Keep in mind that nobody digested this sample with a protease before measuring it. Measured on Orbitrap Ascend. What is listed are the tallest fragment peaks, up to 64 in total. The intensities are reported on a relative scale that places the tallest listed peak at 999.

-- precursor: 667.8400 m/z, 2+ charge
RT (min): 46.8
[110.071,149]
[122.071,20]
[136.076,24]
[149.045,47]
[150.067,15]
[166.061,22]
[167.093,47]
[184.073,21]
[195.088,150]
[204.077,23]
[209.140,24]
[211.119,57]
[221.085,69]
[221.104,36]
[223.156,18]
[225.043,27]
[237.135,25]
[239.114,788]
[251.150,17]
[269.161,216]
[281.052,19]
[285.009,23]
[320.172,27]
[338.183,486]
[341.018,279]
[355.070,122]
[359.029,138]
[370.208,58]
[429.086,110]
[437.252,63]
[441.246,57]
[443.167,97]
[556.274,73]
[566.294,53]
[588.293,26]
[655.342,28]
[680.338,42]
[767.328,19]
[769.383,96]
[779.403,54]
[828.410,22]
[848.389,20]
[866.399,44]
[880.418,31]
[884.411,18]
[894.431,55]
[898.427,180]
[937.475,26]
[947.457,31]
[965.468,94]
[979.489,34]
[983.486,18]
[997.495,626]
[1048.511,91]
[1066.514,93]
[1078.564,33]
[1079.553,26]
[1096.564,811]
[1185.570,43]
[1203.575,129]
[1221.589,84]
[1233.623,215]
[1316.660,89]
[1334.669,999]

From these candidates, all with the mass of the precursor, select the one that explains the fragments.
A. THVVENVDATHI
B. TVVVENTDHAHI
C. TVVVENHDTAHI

Candidate A: THVVENVDATHI. b and y ions matched to peaks: 20 for A, 4 for B and 8 for C.

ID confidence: 99%
Ion assignments: 110.071 (imm(H)), 209.140 (internal HV-CO), 211.119 (a2), 221.104 (b2-H2O), 237.135 (internal HV), 239.114 (b2), 251.150 (y2-H2O), 269.161 (y2), 320.172 (b3-H2O), 338.183 (b3), 370.208 (y3), 437.252 (b4), 441.246 (y4), 556.274 (y5), 566.294 (b5), 655.342 (y6), 680.338 (b6), 769.383 (y7), 779.403 (b7), 880.418 (y8-H2O), 894.431 (b8), 898.427 (y8), 937.475 (a9), 947.457 (b9-H2O), 965.468 (b9), 979.489 (y9-H2O), 997.495 (y9), 1048.511 (b10-H2O), 1066.514 (b10), 1096.564 (y10), 1185.570 (b11-H2O), 1203.575 (b11), 1233.623 (y11), 1334.669 (precursor)